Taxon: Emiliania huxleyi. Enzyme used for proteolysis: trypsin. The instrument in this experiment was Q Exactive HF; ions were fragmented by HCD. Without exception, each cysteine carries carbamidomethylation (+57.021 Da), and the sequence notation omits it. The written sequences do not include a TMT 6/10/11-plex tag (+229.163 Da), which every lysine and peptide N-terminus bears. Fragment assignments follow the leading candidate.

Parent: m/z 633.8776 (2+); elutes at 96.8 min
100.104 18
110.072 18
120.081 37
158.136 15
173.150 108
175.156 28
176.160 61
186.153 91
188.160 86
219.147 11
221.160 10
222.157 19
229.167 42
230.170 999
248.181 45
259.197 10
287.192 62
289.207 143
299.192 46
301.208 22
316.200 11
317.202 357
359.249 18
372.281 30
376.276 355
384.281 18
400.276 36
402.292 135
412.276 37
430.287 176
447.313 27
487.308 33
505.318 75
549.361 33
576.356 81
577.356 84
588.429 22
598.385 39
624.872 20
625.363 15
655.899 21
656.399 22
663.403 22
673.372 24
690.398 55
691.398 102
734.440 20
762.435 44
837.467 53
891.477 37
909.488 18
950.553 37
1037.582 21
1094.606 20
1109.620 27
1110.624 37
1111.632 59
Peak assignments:
* 376.276 = y1
* 505.318 = y2
* 576.356 = y3
* 690.398 = y4
* 837.467 = y5
* 950.553 = y6
* 317.202 = b1
* 430.287 = b2
* 577.356 = b3
* 691.398 = b4
* 762.435 = b5
* 891.477 = b6
* 359.249 = y1-NH3
* 487.308 = y2-H2O
* 673.372 = y4-NH3
* 412.276 = b2-H2O
* 289.207 = a1
* 402.292 = a2
* 549.361 = a3
* 663.403 = a4
* 734.440 = a5
* 624.872 = parent-H2O++
* 625.363 = parent-NH3++
* 120.081 = Imm-F
* 230.170 = intact tag
Candidate: SIFNAEK - 99%
Error: +1.7 ppm
Bond coverage: 6 of 6
Measured neutral mass: 1265.741 Da